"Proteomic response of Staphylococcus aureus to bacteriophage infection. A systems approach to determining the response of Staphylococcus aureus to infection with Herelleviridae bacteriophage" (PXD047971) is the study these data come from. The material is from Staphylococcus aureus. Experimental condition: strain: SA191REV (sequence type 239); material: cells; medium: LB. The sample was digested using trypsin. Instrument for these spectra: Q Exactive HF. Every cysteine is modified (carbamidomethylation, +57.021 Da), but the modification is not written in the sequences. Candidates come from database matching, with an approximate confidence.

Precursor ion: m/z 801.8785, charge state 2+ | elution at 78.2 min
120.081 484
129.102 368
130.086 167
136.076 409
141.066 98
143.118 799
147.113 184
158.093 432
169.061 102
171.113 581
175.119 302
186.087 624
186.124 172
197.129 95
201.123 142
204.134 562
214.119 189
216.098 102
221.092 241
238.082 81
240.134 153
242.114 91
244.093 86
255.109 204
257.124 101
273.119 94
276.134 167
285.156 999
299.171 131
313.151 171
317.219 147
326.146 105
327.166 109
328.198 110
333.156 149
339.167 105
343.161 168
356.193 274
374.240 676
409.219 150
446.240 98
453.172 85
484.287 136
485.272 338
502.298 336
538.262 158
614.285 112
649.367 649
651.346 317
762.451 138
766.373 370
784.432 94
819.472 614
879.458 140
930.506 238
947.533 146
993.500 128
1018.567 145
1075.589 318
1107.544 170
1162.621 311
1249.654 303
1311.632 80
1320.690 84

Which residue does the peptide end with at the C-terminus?
Arginine, i.e. R.

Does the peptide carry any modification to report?
Modifications to report: none.

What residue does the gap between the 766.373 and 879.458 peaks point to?
A residue mass of 113.084, that of leucine or isoleucine (L/I), matches the observed gap of 113.085.

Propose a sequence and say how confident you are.
YGAGFNNIDIEYAR (very strong)

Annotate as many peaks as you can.
120.08: Imm-F | 136.08: Imm-Y | 158.09: y1-NH3+ | 175.12: y1+ | 186.09: int. GAG | 221.09: b2+ | 276.13: int. AGF | 333.16: int. GAGF | 343.16: int. NID | 409.22: y3+ | 538.26: y4+ | 651.35: y5+ | 766.37: y6+ | 879.46: y7+ | 993.50: y8+ | 1107.54: y9+ | 1311.63: y11+

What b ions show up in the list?
b2.

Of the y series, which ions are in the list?
y1, y3, y4, y5, y6, y7, y8, y9 and y11.

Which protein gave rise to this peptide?
Putative 2-hydroxyacid dehydrogenase SAV2305 (SAV2305, Q99RW8), residues 73 to 86.

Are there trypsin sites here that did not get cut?
None.